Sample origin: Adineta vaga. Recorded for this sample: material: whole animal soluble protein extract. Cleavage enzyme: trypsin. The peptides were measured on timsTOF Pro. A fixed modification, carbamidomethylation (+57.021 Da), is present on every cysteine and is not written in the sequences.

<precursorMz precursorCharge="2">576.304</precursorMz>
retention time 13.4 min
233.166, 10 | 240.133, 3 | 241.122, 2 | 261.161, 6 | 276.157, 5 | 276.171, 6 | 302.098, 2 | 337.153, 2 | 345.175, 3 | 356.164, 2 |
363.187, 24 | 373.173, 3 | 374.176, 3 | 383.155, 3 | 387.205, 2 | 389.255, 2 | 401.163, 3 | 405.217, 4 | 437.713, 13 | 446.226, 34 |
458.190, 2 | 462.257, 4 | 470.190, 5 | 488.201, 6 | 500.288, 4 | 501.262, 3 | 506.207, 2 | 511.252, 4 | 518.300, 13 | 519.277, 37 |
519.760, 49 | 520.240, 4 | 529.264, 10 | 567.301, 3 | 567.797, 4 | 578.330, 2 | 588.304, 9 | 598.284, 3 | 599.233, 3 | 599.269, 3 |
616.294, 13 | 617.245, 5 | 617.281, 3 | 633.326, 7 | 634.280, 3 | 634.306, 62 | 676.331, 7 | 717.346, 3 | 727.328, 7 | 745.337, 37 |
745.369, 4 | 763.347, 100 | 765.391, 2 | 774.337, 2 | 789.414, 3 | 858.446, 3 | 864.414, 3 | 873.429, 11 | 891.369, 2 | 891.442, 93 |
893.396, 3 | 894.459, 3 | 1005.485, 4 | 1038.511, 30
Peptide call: IFKEN[Deamidated]GVSEK, almost certain, 99%
Modified residues: deamidation on N5 | Calculated mass: 1150.5870 Da | Cleavages seen: 9 of 9 | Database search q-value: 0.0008
Identified fragments:
763.347 y7
891.442 y8
634.306 y6
519.760 y9(2+)
745.337 y7-H2O
519.277 y5
446.226 y8(2+)
1038.511 y9
363.187 y3
518.300 b4
616.294 b5-NH3
437.713 y8-NH3(2+)
873.429 y8-H2O
233.166 a2
633.326 b5
261.161 b2
276.171 internal FK
276.157 y2
462.257 y4
405.217 internal FKE
500.288 b4-H2O
520.240 internal FKEN[Deamidated]
567.797 precursor-H2O(2+) M+1
1005.485 b9
511.252 y9-NH3(2+)
567.301 precursor-H2O(2+)
617.281 y6-NH3
789.414 b7
373.173 y7-H2O(2+)
858.446 b8-H2O
345.175 y3-H2O
302.098 internal EN[Deamidated]G
387.205 internal FKE-H2O
389.255 b3